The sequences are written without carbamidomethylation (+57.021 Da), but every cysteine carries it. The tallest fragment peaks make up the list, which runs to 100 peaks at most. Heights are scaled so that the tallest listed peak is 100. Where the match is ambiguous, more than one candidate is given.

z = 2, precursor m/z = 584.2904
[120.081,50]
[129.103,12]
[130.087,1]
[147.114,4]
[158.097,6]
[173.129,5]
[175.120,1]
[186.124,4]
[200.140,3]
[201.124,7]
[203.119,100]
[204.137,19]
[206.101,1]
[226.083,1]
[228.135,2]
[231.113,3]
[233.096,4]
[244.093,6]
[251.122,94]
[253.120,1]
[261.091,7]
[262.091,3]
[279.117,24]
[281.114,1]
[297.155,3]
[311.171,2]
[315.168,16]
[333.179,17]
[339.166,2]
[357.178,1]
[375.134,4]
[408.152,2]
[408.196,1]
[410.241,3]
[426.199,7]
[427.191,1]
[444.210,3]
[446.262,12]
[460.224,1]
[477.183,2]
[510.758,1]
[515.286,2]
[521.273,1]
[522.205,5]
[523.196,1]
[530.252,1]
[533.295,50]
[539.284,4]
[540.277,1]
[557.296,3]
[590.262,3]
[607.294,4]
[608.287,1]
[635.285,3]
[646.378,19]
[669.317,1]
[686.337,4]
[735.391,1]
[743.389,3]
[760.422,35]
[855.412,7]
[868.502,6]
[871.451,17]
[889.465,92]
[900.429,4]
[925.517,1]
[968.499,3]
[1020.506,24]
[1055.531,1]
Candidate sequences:
  FMENISLEGK (prob. 0.99)
Calculated mass: 1166.5642 Da
Error: +1.8 ppm
Explained intensity: 75%
Cleavages seen: 9 of 9
Observed mass: 1166.566 Da
Order taken from the database: none
Labelled peaks:
m/z 120.081: imm F
m/z 129.103: y(1)-H2O
m/z 130.087: y(1)-NH3
m/z 147.114: y(1)
m/z 173.129: internal-IS-CO
m/z 186.124: y(2)-H2O
m/z 200.140: internal-NI-CO
m/z 201.124: internal-IS
m/z 204.137: y(2)
m/z 226.083: internal-EN-H2O
m/z 228.135: internal-NI
m/z 233.096: internal-ME-CO
m/z 244.093: internal-EN
m/z 251.122: a(2)
m/z 261.091: internal-ME
m/z 279.117: b(2)
m/z 315.168: y(3)-H2O
m/z 333.179: y(3)
m/z 339.166: internal-ENI-H2O
m/z 357.178: internal-ENI
m/z 375.134: internal-MEN
m/z 444.210: internal-ENIS
m/z 446.262: y(4)
m/z 510.758: y(9) 2+
m/z 515.286: y(5)-H2O
m/z 522.205: b(4)
m/z 533.295: y(5)
m/z 607.294: a(5)
m/z 635.285: b(5)
m/z 646.378: y(6)
m/z 743.389: y(7)-NH3
m/z 760.422: y(7)
m/z 871.451: y(8)-H2O
m/z 889.465: y(8)
m/z 1020.506: y(9)

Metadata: The analysed material came from Homo sapiens. The fragmentation method was HCD.